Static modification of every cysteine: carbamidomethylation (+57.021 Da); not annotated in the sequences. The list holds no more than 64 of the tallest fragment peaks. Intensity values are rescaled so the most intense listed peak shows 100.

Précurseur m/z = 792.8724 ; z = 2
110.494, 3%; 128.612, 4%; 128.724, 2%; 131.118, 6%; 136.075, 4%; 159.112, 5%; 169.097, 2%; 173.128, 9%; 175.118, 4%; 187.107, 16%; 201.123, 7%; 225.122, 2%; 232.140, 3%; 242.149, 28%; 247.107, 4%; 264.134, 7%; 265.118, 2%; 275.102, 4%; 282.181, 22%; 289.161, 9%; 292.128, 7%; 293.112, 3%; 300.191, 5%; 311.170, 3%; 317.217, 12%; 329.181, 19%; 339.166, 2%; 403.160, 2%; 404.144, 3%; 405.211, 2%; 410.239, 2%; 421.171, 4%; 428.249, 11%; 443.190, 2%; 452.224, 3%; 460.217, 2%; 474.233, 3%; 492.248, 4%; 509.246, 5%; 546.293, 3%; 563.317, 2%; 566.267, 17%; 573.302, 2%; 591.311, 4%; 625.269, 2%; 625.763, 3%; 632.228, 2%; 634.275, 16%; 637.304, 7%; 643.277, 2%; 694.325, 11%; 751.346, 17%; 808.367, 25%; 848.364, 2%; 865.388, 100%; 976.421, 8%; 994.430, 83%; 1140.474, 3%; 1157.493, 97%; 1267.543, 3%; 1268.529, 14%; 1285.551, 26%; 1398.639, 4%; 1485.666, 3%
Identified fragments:
865.39  y11
1157.49  y13
994.43  y12
242.15  int IQ
1285.55  y14
808.37  y10
282.18  b3-H2O
329.18  int SIQ
751.35  y9
566.27  y6
187.11  b2
634.28  y14-H2O^2
1268.53  y14-NH3
694.33  y8
428.25  b4
173.13  int SI-CO
289.16  y3
976.42  y12-H2O
201.12  int SI
292.13  int QY
264.13  int QY-CO
637.30  y7
159.11  a2
509.25  y5
300.19  b3
421.17  int QYE
136.08  Y immonium
175.12  y1
591.31  b5
1398.64  y15
275.10  int YE-H2O
1267.54  y14-H2O
311.17  int SIQ-H2O
293.11  int YE
232.14  y2
452.22  y4
1485.67  y16
1140.47  y13-NH3
410.24  b4-H2O
563.32  a5
265.12  int YE-CO
405.21  int IQY
573.30  b5-H2O
403.16  int QYE-H2O
169.10  b2-H2O
848.36  y11-NH3
643.28  y14^2
Suggested sequence: VSIQYEGGGGAGGYGGR, probability 99%
Modified residues: none
Chemical formula: C67H101N21O24
Monoisotopic mass: 1583.7328 Da
Share of listed intensity explained: 91%
Cleavages seen: 16 of 16
Order not fixed by the main ion series: none

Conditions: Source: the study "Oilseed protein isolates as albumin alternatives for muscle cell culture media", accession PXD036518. Sample details: organism: Brassica napus; material: rapeseed protein isolate; extract: alkaline extraction, acid precipitation, soluble at pH 7.2, ultrafiltration 3 kDa. Proteins were digested with trypsin. The instrument in this experiment was Orbitrap Exploris 480; ions were fragmented by HCD.